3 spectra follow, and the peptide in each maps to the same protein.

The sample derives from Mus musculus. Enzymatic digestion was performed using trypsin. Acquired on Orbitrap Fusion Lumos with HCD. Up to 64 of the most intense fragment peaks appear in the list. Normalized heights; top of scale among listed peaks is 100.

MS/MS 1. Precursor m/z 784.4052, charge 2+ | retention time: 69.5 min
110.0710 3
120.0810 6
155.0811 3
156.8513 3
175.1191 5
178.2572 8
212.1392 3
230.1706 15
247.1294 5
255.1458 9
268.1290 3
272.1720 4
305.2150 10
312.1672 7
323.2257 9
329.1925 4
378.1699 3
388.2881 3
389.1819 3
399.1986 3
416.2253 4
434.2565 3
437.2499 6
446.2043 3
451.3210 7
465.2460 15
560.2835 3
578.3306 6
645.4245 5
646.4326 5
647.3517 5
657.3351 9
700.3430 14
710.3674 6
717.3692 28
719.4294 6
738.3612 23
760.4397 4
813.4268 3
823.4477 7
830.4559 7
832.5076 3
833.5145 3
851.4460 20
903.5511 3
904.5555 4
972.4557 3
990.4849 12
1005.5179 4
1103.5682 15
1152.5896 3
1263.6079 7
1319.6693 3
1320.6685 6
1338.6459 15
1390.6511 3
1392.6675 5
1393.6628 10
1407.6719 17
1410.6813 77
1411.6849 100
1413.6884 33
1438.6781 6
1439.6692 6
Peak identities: 120.0810 [F immonium], 175.1191 [y1], 255.1458 [y2-NH3], 272.1720 [y2], 305.2150 [cleaved tag], 312.1672 [y3-NH3], 329.1925 [y3], 389.1819 [int PGFS], 399.1986 [y4-NH3], 416.2253 [y4], 437.2499 [a1], 446.2043 [int PGFSG], 465.2460 [b1], 578.3306 [b2], 700.3430 [y7-NH3], 710.3674 [a3], 717.3692 [y7], 738.3612 [b3], 813.4268 [y8-NH3], 823.4477 [a4], 830.4559 [y8], 851.4460 [b4], 990.4849 [y9], 1005.5179 [b6], 1103.5682 [y10], 1152.5896 [b7]
Suggested sequence: [TMTpro]-C[Carbamidomethyl]LC[Carbamidomethyl]LPGFSGPR - 99%

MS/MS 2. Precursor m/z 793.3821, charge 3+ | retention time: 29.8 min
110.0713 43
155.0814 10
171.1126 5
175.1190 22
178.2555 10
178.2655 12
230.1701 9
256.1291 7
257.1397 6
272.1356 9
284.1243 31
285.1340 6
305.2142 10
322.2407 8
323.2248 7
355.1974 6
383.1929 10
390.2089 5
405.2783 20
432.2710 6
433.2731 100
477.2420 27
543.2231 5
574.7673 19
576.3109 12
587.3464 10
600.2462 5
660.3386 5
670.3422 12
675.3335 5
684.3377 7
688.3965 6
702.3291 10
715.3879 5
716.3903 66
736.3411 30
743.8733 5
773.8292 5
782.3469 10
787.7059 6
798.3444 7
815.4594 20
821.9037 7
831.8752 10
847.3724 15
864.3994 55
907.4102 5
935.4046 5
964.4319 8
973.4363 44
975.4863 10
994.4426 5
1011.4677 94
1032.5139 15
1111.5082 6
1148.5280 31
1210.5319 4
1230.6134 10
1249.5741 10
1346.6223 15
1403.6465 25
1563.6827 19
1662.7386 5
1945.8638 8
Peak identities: 110.0713 [H immonium], 155.0814 [int PG], 175.1190 [y1], 256.1291 [int GPT], 257.1397 [int HF-CO], 272.1356 [y2-NH3], 284.1243 [int PGE], 285.1340 [int HF], 305.2142 [cleaved tag], 383.1929 [int PGEV], 390.2089 [y3], 405.2783 [a1], 433.2731 [b1], 477.2420 [y4], 543.2231 [int PGEVC[Carbamidomethyl]], 574.7673 [y9++], 576.3109 [y5], 587.3464 [b3], 600.2462 [int PGEVC[Carbamidomethyl]G], 675.3335 [b10-H2O++], 684.3377 [b10++], 688.3965 [a4], 702.3291 [y12++], 716.3903 [b4], 736.3411 [y6], 773.8292 [y13-NH3++], 782.3469 [y13++], 787.7059 [precursor-NH3+++], 815.4594 [b5], 821.9037 [b12++], 831.8752 [y14++], 847.3724 [y7-NH3], 864.3994 [y7], 964.4319 [y17-H2O++], 973.4363 [y17++], 975.4863 [b6], 994.4426 [y8-NH3], 1011.4677 [y8], 1032.5139 [b7], 1148.5280 [y9], 1230.6134 [b9], 1249.5741 [y10], 1346.6223 [y11], 1403.6465 [y12], 1563.6827 [y13], 1662.7386 [y14], 1945.8638 [y17]
Suggested sequence: [TMTpro]-QPGEVC[Carbamidomethyl]GPTHFQC[Carbamidomethyl]VSTNR - 99%

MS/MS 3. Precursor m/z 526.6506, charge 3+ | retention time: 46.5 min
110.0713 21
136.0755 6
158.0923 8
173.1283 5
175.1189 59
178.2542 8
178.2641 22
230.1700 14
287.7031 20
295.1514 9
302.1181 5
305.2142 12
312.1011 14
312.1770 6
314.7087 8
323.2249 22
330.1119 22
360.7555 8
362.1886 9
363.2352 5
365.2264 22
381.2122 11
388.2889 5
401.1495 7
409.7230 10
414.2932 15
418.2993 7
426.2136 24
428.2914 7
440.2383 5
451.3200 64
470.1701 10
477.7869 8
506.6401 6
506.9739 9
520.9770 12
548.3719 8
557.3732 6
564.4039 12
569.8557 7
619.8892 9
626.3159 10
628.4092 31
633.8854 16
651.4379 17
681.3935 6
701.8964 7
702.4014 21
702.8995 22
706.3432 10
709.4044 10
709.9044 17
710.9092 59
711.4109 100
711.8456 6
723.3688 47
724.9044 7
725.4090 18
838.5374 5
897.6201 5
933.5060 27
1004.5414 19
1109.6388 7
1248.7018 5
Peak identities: 110.0713 [H immonium], 158.0923 [y1-NH3], 175.1189 [y1], 287.7031 [b2++], 295.1514 [y2-NH3], 305.2142 [cleaved tag], 312.1770 [y2], 314.7087 [b3-NH3++], 323.2249 [b3++], 362.1886 [y5++], 363.2352 [b4-NH3++], 418.2993 [b1], 428.2914 [b5++], 440.2383 [y3], 520.9770 [precursor-NH3+++], 557.3732 [b2-NH3], 569.8557 [b7++], 626.3159 [y4], 628.4092 [b3-NH3], 633.8854 [b8++], 706.3432 [y5-NH3], 723.3688 [y5], 933.5060 [y7], 1004.5414 [y8]
Suggested sequence: [TMTpro]-LRAPLPWQHR - 99%

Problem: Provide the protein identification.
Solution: Basement membrane-specific heparan sulfate proteoglycan core protein (Hspg2, Q05793).